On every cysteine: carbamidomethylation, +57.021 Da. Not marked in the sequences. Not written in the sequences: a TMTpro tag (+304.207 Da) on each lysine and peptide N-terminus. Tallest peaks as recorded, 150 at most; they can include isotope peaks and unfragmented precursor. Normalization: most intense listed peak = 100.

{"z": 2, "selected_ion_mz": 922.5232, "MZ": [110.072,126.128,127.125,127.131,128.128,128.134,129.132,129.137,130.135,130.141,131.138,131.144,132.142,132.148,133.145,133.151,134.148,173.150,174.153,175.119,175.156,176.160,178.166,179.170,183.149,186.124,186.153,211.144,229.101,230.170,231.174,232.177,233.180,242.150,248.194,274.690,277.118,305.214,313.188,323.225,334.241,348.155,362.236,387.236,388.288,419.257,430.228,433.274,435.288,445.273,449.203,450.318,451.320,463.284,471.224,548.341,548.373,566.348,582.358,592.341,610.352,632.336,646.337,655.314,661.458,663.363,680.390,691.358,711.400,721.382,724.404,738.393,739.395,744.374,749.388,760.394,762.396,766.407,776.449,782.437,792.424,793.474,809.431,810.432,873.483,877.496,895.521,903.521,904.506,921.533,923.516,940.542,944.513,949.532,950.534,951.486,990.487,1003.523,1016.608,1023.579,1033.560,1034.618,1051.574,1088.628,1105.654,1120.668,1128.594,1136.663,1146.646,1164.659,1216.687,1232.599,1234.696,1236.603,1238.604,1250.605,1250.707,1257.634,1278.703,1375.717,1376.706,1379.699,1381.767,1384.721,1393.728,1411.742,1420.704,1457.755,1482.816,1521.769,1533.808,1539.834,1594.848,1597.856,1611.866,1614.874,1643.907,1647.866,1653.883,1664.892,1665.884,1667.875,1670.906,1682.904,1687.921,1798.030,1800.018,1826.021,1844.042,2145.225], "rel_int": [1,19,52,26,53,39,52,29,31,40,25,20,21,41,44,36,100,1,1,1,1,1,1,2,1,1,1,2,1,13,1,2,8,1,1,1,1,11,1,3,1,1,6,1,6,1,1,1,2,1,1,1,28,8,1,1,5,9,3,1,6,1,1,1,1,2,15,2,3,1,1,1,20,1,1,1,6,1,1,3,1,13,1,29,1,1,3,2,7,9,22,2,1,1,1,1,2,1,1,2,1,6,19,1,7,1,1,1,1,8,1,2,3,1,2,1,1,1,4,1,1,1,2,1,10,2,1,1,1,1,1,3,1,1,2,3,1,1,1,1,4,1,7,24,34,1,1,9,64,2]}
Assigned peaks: 451.32 (y1) | 566.35 (y2) | 680.39 (y3) | 793.47 (y4) | 1034.62 (y6) | 1105.65 (y7) | 1234.70 (y8) | 1381.77 (y9) | 1482.82 (y10) | 362.24 (b1) | 463.28 (b2) | 610.35 (b3) | 739.40 (b4) | 810.43 (b5) | 1051.57 (b7) | 1164.66 (b8) | 1278.70 (b9) | 1393.73 (b10) | 548.34 (y2-H2O) | 663.36 (y3-NH3) | 776.45 (y4-NH3) | 903.52 (y5-H2O) | 904.51 (y5-NH3) | 1016.61 (y6-H2O) | 1088.63 (y7-NH3) | 1216.69 (y8-H2O) | 445.27 (b2-H2O) | 592.34 (b3-H2O) | 721.38 (b4-H2O) | 792.42 (b5-H2O) | 1033.56 (b7-H2O) | 1146.65 (b8-H2O) | 1375.72 (b10-H2O) | 1376.71 (b10-NH3) | 334.24 (a1) | 435.29 (a2) | 582.36 (a3) | 711.40 (a4) | 782.44 (a5) | 1023.58 (a7) | 1136.66 (a8) | 1250.71 (a9) | 1844.04 (p) | 242.15 (int(IQ)) | 277.12 (int(FE)) | 313.19 (int(AIQ)) | 348.16 (int(FEA)) | 449.20 (int(TFEA)) | 471.22 (int(QLND)) | 305.21 (cleaved tag) | 126.13 (reporter ion) | 127.13 (reporter ion) | 127.13 (reporter ion) | 128.13 (reporter ion) | 128.13 (reporter ion) | 129.13 (reporter ion) | 129.14 (reporter ion) | 130.14 (reporter ion) | 130.14 (reporter ion) | 131.14 (reporter ion) | 131.14 (reporter ion) | 132.14 (reporter ion) | 132.15 (reporter ion) | 133.15 (reporter ion) | 133.15 (reporter ion) | 134.15 (reporter ion)
Peptide: GTFEAIQLNDK
Probability: 0.99
Molecular formula: C70[13C]14H136N16[15N]4O25
Calculated mass: 1843.0337 Da
Backbone bonds with an ion: 9 of 10
Protein match: Collagen alpha-2(VI) chain (COL6A2, A0A9F2RAC5)
Taxon: Python bivittatus
Observed mass: 1843.032 Da
Residues whose order the peaks leave open: I6-Q7

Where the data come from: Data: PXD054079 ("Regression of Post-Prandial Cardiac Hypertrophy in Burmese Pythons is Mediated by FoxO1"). The sample analysed here came from Python bivittatus. Recorded for this sample: material: heart ventricle tissue; mixed: pooled feeding timepoints (TMT multiplex). Proteolytic enzyme: trypsin. For these measurements the instrument was Q Exactive HF-X. Charge deconvolution was applied to those fragments whose charge was readable.